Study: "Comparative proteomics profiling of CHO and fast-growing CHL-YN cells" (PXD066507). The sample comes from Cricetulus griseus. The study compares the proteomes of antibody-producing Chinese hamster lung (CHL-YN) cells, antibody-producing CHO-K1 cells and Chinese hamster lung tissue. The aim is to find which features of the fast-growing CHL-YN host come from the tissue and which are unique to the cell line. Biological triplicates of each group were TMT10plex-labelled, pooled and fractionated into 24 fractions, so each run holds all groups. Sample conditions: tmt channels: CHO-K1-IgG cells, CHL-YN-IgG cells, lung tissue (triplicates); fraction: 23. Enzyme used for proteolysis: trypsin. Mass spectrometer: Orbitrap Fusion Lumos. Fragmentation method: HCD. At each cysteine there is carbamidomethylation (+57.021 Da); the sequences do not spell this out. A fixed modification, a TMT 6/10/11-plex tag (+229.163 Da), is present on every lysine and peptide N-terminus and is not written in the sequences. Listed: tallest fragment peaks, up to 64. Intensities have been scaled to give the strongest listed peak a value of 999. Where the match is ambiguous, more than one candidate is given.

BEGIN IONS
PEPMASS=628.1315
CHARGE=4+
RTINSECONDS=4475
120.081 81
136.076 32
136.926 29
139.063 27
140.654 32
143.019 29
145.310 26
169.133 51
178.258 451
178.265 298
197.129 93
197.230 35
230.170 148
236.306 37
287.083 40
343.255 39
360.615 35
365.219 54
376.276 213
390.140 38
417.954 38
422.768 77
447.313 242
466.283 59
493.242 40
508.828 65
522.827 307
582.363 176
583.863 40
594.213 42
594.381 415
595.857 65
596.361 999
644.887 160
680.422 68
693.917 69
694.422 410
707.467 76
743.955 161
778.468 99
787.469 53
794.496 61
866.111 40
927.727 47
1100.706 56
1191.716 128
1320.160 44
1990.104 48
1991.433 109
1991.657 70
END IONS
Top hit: AKADSLFPVVSAASIFAK, probability 0.99
Calculated mass: 2508.4924 Da | Share of listed intensity explained: 63% | Cleavages seen: 13 of 17 | Protein: Ribonuclease (Rnaseh2a, G3HCX0) | Taxon: Cricetulus griseus
Assignments:
120.081	imm F
169.133	internal PV-CO
197.129	internal PV
230.170	whole tag
376.276	y1
422.768	b4++
447.313	y2
466.283	b5++
522.827	b6++
594.381	y3
596.361	b7++
644.887	b8++
694.422	b9++
707.467	y4
743.955	b10++
778.468	b11-H2O++
787.469	b11++
794.496	y5
1191.716	b7